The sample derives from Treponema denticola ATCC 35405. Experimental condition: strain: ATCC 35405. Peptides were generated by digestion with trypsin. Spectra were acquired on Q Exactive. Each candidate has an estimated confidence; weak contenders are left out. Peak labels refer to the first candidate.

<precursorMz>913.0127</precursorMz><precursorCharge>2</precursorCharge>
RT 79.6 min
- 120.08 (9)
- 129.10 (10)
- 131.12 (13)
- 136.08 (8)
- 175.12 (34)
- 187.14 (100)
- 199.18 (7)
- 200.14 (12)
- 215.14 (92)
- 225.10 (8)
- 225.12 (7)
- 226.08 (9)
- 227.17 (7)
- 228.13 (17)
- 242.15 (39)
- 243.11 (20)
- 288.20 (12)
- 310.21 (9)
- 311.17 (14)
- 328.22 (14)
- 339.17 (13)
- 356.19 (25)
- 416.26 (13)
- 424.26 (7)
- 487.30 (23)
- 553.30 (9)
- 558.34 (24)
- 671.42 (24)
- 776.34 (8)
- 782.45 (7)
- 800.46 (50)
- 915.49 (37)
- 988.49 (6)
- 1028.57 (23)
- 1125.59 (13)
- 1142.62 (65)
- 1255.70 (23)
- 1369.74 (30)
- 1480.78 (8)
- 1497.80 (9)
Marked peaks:
- y1 +R, 175.12
- y2 +L, 288.20
- y3 +Q, 416.26
- y4 +A, 487.30
- y5 +A, 558.34
- y6 +L, 671.42
- y7 +E, 800.46
- y8 +D, 915.49
- y9 +L, 1028.57
- y10 +N, 1142.62
- y11 +I, 1255.70
- y12 +N, 1369.74
- y13 +Q, 1497.80
- b2 +TL, 215.14
- b3 +L, 328.22
- y7-H2O, 782.45
- y10-NH3, 1125.59
- y13-NH3, 1480.78
- b3-H2O, 310.21
- b5-NH3, 553.30
- a2, 187.14
- int LL-CO, 199.18
- int NI-CO, 200.14
- int LL, 227.17
- int NI, 228.13
- int LQ, 242.15
- int QN, 243.11
- int LQN, 356.19
Call: TLLQNINLDELAAQLR
Confidence: very high
Chemical formula: C79H137N23O26 | Theoretical neutral mass: 1824.0105 Da | Intensity explained: 87% | Backbone bonds with an ion: 14 of 15 | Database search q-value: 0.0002 | Taxon: Treponema denticola | Neutral mass: 1824.011 Da | Order taken from the database: T1-L2